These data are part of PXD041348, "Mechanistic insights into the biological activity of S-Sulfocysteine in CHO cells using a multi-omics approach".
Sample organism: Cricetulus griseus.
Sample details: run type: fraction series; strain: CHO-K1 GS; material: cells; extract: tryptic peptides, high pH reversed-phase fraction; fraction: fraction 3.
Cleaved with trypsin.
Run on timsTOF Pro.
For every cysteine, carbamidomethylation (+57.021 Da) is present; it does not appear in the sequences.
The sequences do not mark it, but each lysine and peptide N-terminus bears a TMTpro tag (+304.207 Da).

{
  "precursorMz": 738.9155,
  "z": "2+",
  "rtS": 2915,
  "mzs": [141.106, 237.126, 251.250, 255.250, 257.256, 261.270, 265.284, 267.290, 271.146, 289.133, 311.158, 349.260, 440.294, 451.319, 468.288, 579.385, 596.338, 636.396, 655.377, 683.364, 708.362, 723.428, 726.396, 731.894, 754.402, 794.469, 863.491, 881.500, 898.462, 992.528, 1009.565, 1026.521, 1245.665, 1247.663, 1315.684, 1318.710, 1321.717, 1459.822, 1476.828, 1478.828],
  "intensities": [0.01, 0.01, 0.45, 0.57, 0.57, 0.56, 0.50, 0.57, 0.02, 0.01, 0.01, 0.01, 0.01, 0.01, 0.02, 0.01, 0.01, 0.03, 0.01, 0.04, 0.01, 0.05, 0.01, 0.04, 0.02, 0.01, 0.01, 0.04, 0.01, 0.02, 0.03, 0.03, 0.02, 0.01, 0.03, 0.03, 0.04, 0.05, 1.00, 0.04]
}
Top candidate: YQSASGQK - 0.90
Calculated monoisotopic mass: 1475.8229 Da; Mass error: -4.4 ppm; Share of listed intensity explained: 27%; Backbone bonds with an ion: 7 of 7; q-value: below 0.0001; Measured neutral mass: 1475.816 Da
Annotation: 451.32 y1, 579.39 y2, 636.40 y3, 723.43 y4, 794.47 y5, 881.50 y6, 1009.57 y7, 596.34 b2, 683.36 b3, 754.40 b4, 898.46 b6, 1026.52 b7, 863.49 y6-H2O, 992.53 y7-NH3, 655.38 a3, 1476.83 precursor